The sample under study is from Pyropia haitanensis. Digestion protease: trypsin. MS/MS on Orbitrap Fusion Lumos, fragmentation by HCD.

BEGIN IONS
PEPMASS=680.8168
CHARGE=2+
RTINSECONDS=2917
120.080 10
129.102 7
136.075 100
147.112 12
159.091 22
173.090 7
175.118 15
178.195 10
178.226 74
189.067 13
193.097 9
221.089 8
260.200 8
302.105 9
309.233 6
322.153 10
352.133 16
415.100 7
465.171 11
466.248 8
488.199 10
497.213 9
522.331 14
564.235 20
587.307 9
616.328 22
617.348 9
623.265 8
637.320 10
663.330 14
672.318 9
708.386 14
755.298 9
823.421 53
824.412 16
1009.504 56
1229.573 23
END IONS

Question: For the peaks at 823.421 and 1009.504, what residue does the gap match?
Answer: The spacing of 186.083 matches tryptophan (W), whose residue mass is 186.079.

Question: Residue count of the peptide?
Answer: 11 residues long.

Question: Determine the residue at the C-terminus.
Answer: Lysine, K.

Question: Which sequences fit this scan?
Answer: MGYWDADYVIK
ID confidence: 99%

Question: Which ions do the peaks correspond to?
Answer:
m/z 147.112: y1
m/z 260.200: y2
m/z 522.331: y4
m/z 708.386: y6
m/z 823.421: y7
m/z 1009.504: y8
m/z 1229.573: y10
m/z 189.067: b2
m/z 352.133: b3
m/z 129.102: y1-H2O
m/z 136.075: imm(Y)
m/z 159.091: imm(W)